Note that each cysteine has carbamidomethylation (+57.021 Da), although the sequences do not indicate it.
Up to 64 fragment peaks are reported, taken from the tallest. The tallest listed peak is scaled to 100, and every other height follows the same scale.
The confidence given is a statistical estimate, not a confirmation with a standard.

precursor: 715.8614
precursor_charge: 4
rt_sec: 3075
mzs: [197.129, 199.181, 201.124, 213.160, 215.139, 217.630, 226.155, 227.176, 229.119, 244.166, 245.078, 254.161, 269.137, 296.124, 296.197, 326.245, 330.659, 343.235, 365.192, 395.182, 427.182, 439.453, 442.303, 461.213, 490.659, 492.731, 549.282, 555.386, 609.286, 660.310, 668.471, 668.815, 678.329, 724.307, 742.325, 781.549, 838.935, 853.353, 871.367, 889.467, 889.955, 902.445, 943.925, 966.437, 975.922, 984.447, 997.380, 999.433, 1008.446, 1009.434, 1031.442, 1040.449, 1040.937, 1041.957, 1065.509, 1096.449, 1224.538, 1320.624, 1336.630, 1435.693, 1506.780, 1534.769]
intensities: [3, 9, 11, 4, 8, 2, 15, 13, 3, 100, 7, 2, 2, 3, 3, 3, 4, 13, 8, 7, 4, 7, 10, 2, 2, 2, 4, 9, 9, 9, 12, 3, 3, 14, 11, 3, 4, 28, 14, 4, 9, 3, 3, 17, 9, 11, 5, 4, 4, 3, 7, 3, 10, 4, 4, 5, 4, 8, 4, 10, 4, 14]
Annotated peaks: 197.13: int(VP); 199.18: int(IL-CO); 201.12: int(VT); 213.16: int(LV); 215.14: int(TL); 226.16: y(2)-H2O; 227.18: int(IL); 229.12: int(DI); 244.17: y(2); 245.08: int(DE); 254.16: int(PR); 296.20: int(VVP); 326.25: int(LLV); 343.24: y(3); 365.19: b(3)-H2O; 427.18: b(7)-H2O²⁺; 442.30: y(4); 492.73: b(8)²⁺; 555.39: y(5); 609.29: b(5)-H2O; 668.47: y(6); 724.31: b(6)-H2O; 742.33: b(6); 781.55: y(7); 838.94: y(16)²⁺; 853.35: b(7)-H2O; 871.37: b(7); 889.47: y(17)²⁺; 966.44: b(8)-H2O; 984.45: b(8); 1031.44: b(19)-H2O²⁺; 1040.45: b(19)²⁺; 1065.51: b(9)-H2O
Best candidate: EPRPM[Oxidation]DELVTLEEADGGSDILLVVPK + a sodium ion in place of a proton (+21.982 Da) (site open)
Estimated probability: 35%
Competing matches: none
Neutral mass: 2859.416 Da

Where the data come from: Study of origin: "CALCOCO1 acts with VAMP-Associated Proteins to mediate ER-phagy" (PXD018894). Sample origin: Homo sapiens. Recorded for this sample: strain: Flp-In T-REx HEK293; material: cell lysate; genotype: stable expression of EGFP-CALCOCO1; treatment: bait: EGFP-CALCOCO1; extract: GFP immunoprecipitate. For digestion, trypsin was used. Fragmentation by HCD; spectra measured on Q Exactive.